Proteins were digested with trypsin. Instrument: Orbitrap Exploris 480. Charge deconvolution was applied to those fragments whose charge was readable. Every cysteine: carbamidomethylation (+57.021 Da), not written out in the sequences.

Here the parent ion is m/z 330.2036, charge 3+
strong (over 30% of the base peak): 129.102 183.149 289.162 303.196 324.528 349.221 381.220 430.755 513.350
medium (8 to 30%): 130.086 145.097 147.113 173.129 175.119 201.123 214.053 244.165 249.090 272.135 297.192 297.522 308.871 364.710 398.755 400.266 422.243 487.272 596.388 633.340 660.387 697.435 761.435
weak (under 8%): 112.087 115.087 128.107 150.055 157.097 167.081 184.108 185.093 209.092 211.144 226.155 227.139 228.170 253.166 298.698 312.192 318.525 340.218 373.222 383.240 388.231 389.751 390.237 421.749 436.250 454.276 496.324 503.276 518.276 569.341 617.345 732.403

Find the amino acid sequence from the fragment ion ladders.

The 3+ precursor ion, m/z 330.2036, has neutral mass 987.589 Da.

y ladder (C-terminus first), start = water + proton (19.018):
y1 147.113: +128.095 = K
y2 244.165: +97.052 = P
y3 400.266: +156.101 = R
y4 513.350: +113.084 = L/I
y5 660.387: +147.037 = M(+15.99)
y6 761.435: +101.048 = T
Delta mass, final y ion to intact peptide (MH+): 227.16 = possibly K + V (order not shown)

These steps get as far as <227.16>TM(+15.99)LRPK, leaving the gaps open. Any L could be I.

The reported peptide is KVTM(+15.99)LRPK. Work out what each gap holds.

KV accounts for the 227.16 gap (calc. 227.163).
Its calculated mass is 987.590 Da, and the precursor gives 987.589.

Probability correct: 99%
Identified fragments:
y1 147.113
y2 244.165
y3 400.266
y4 513.350
y5 660.387
y6 761.435
y6^2 381.220
y7^2 430.755
b2 228.170
b6^2 373.222
b7^2 421.749
y1-H2O 129.102
y1-NH3 130.086
y2-H2O 226.155
y2-NH3 227.139
y3-NH3 383.240
y4-NH3 496.324
y5-CH4SO 596.388
y6-CH4SO 697.435
y6-CH4SO^2 349.221
y7-CH4SO^2 398.755
y7-NH3^2 422.243
b2-NH3 211.144
b3-NH3 312.192
b6-NH3^2 364.710
precursor-CH4SO^3 308.871
precursor-NH3^3 324.528
internal TM(+15.99)LR 518.276
immonium R-NH3 112.087